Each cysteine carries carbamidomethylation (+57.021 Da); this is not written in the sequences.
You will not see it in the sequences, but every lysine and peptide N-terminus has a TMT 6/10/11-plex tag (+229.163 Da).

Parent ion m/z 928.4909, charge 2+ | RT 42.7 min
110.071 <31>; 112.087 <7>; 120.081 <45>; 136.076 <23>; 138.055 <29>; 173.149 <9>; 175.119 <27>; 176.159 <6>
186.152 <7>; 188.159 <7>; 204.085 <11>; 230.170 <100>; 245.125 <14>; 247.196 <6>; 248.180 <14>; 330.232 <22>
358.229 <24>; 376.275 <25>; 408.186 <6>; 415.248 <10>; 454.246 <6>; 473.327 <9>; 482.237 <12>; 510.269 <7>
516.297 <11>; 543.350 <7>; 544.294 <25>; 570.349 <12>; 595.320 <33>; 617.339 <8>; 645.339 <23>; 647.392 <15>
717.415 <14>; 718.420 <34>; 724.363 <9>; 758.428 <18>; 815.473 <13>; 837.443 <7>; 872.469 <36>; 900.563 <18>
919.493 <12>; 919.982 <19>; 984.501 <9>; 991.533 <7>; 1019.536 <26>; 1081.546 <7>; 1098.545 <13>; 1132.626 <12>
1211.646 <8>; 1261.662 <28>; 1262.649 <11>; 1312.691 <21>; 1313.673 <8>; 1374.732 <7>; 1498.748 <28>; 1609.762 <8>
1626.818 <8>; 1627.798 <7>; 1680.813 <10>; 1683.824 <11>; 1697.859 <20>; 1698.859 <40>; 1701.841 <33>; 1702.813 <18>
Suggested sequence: QGETLNFLEIGYSR
Chance of being right: 0.99
Modified residues: only the fixed ones
Calculated mass: 1854.9679 Da
Precursor error: -0.3 ppm
Explained intensity: 58%
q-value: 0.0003
Precursor neutral mass: 1854.967 Da
Peak annotations:
  112.087 immonium R-17
  120.081 immonium F
  136.076 immonium Y
  175.119 y1
  230.170 whole tag
  245.125 y2-17
  330.232 a1
  358.229 b1
  408.186 y3-17
  415.248 b2
  482.237 y4
  516.297 a3
  544.294 b3
  595.320 y5
  645.339 b4
  724.363 y6
  758.428 b5
  837.443 y7
  872.469 b6
  919.493 precursor-18^2+
  919.982 precursor-17^2+
  984.501 y8
  1019.536 b7
  1081.546 y9-17
  1098.545 y9
  1132.626 b8
  1211.646 y10
  1261.662 b9
  1312.691 y11
  1374.732 b10
  1498.748 y13

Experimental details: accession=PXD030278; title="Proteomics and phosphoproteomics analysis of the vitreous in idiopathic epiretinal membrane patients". Sampled organism(s): Homo sapiens. Sample details: material: vitreous humor. Cleavage enzyme: trypsin. Spectra were recorded on Orbitrap Exploris 480 using HCD fragmentation.